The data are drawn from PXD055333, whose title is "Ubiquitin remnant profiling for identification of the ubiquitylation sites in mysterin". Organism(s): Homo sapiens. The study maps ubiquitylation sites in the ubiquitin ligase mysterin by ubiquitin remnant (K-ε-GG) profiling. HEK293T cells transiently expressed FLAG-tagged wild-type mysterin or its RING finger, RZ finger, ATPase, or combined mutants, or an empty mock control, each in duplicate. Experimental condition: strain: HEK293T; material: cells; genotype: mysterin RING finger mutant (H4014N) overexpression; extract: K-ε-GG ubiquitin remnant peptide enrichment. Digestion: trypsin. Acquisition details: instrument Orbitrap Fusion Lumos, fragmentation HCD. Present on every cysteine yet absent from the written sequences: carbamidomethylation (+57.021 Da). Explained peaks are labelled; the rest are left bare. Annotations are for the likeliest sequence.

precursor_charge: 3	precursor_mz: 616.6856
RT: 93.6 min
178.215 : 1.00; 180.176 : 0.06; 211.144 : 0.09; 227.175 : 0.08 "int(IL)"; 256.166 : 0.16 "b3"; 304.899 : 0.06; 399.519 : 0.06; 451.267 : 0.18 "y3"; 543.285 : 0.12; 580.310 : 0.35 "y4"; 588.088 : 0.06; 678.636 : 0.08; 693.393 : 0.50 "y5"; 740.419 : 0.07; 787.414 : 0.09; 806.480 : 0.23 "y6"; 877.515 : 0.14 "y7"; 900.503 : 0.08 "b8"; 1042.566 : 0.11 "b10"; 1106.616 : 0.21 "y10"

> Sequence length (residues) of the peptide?
16 residues long.

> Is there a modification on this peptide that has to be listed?
Yes, it has a diglycine remnant of ubiquitin on K6.

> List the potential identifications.
- AAILMK(gg)GTAAILEYLR - 99%

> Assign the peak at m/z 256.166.
The ion b3 gives the peak at m/z 256.166; it corresponds to the first 3 residues (AAI), charge 1+.

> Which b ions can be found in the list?
b3, b8 and b10.

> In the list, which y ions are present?
y3, y4, y5, y6, y7 and y10.